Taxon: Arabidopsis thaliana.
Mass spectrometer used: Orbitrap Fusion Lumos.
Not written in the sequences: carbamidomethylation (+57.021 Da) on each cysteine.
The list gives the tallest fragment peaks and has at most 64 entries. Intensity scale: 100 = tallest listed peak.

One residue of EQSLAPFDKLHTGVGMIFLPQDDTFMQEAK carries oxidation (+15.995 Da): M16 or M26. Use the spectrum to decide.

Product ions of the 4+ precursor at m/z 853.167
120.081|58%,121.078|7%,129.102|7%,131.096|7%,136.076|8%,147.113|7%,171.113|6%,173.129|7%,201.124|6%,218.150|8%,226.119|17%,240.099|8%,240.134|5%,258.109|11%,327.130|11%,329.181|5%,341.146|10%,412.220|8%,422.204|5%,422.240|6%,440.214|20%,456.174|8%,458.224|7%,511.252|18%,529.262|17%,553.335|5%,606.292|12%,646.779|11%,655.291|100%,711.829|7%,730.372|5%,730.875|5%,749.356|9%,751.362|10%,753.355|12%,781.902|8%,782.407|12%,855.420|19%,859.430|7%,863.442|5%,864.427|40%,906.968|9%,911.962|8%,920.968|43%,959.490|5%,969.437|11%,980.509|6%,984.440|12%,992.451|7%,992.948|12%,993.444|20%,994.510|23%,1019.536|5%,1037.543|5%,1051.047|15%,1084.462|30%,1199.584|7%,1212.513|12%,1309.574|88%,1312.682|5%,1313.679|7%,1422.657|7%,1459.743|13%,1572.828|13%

When tested against y11(2+) at 655.291, b17(2+) at 920.968 and y11 at 1309.574, the placement at M16 holds and the placement at M26 does not. The site is M16, and the peptide is written EQSLAPFDKLHTGVGM[+15.9949]IFLPQDDTFMQEAK.

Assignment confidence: 99%
Peak assignments: {"F immonium": 120.081, "y1-H2O": 129.102, "y1": 147.113, "y2-NH3": 201.124, "y2": 218.150, "internal PQ": 226.119, "b2-H2O": 240.099, "b2": 258.109, "b3-H2O": 327.130, "y3-H2O": 329.181, "internal PQD": 341.146, "b4-H2O": 440.214, "internal PQDD": 456.174, "b4": 458.224, "b5-H2O": 511.252, "b5": 529.262, "y5": 606.292, "y11-NH3(2+)": 646.779, "y11(2+)": 655.291, "y12(2+)": 711.829, "y6": 753.355, "b15-H2O(2+)": 781.902, "b15-H2O(2+)+i": 782.407, "b16-H2O(2+)": 855.420, "b16(2+)": 864.427, "b17-H2O(2+)": 911.962, "b17(2+)": 920.968, "y8": 969.437, "b18(2+)": 994.510, "b19(2+)": 1051.047, "y9": 1084.462, "y10": 1212.513, "y11": 1309.574, "y12": 1422.657}